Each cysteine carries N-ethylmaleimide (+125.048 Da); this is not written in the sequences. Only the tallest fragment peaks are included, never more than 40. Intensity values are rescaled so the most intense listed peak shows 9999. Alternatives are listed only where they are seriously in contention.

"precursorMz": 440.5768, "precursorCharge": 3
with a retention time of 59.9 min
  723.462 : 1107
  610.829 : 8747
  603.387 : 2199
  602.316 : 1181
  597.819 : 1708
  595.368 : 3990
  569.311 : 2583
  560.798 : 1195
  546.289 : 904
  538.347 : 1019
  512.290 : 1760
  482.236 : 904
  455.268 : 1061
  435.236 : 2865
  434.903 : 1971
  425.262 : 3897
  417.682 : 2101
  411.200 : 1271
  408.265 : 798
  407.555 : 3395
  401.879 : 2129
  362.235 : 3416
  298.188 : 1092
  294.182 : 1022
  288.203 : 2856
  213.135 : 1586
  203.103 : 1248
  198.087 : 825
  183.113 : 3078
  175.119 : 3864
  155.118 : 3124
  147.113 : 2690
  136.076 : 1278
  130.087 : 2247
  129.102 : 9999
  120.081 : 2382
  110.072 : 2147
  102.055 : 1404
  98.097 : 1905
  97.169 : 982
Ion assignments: 175.119 -> y1, 288.203 -> y2, 425.262 -> y3, 213.135 -> y3^2+, 538.347 -> y4, 595.368 -> y5, 298.188 -> y5^2+, 723.462 -> y6, 362.235 -> y6^2+, 455.268 -> y8^2+, 512.290 -> y9^2+, 569.311 -> y10^2+, 597.819 -> y11^2+, 183.113 -> b2, 411.200 -> b4, 482.236 -> b5, 560.798 -> y10-NH3^2+, 98.097 -> a1, 155.118 -> a2, 434.903 -> precursor-NH3^3+, 110.072 -> H immonium, 435.236 -> precursor-NH3^3+ iso1
Possible peptides:
1. [Delta:H(2)C(2)]-VGNNADKGIHLR: good, 85%
2. another sequence or form: speculative, 15%
Calculated mass: 1318.7106 Da | Precursor mass error: -1.5 ppm | Protein match: Tripeptidyl-peptidase 2 (TppII, Q9V6K1) | Residues: 628-639 | Organism: Drosophila melanogaster | Neutral mass: 1318.709 Da

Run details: Source species: Drosophila melanogaster. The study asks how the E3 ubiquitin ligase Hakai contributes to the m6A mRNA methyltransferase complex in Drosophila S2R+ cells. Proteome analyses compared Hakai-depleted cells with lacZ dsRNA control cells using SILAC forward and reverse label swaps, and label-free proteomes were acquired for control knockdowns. The peptides come from proteins digested with trypsin. Spectra were acquired by HCD fragmentation; the instrument was Q Exactive Plus.